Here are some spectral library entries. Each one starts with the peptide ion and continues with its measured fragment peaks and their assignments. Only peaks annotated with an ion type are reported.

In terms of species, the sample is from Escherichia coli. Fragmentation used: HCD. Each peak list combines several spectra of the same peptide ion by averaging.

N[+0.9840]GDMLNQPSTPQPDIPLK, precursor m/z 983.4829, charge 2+
147.113	11	y1
213.087	3	PD internal
217.137	4	ML-CO internal
228.134	4	LN internal
243.109	7	NQ internal
245.132	4	ML internal
247.075	3	DM internal
260.197	4	y2
288.082	32	b3
356.192	4	LNQ internal
357.250	55	y3
391.128	5	a4
419.123	20	b4
438.198	6	PQPD internal
470.334	15	y4
504.212	10	a5
514.196	4	b5-H2O
532.207	17	b5
629.224	11	b6-NH3
646.250	7	b6
682.413	34	y6
756.296	3	b7-H2O
757.282	14	b7-NH3
774.307	18	b7
907.526	36	y8
1008.572	6	y9
1095.604	6	y10
1174.644	4	y11-H2O
1192.657	100	y11
1303.689	13	y12-NH3
1320.717	4	y12
1434.760	15	y13
Confidence: 99%

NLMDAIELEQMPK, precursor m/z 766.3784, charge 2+
129.103	16	y1-H2O
130.087	5	y1-NH3
147.113	12	y1
157.134	5	AI-CO internal
185.129	5	AI internal
200.140	100	a2
226.156	7	y2-H2O
228.135	46	b2
244.166	31	y2
247.076	6	MD internal
258.109	5	EQ internal
318.113	10	MDA internal
342.149	4	b3-NH3
359.176	15	b3
371.193	6	LEQ internal
375.207	11	y3
429.199	5	DAIE internal
474.202	5	b4
486.241	5	y4-NH3
500.232	5	ELEQ internal
503.268	9	y4
528.215	4	b5-NH3
545.240	6	b5
632.308	10	y5
745.394	13	y6
856.427	4	y7-H2O
874.437	25	y7
987.521	16	y8
1058.559	13	y9
1173.586	22	y10
1304.631	20	y11
Confidence: 99%

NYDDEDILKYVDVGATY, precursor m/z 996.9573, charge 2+
136.076	55	imm(Y)
173.093	15	AT internal
182.082	43	y1
230.114	35	GAT internal
250.119	69	a2
265.118	20	y2-H2O
278.115	35	b2
283.129	100	y2
343.160	14	DVGA internal
393.182	27	y4-H2O
742.330	11	b12(2+)
752.237	22	b6
865.315	18	b7
978.403	14	b8
1368.619	14	b11
1483.655	19	b12
Confidence: 99%

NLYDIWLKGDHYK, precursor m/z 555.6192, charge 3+
129.102	66	y1-H2O
130.086	18	y1-NH3
136.076	85	imm(Y)
147.113	29	y1
159.092	33	imm(W)
200.139	100	a2
228.134	15	b2
310.177	17	y2
447.236	13	y3
580.318	14	y9(2+)
619.281	22	y5
637.831	18	y10(2+)
719.362	22	y11(2+)
747.386	26	y6
860.473	22	y7
Confidence: 99%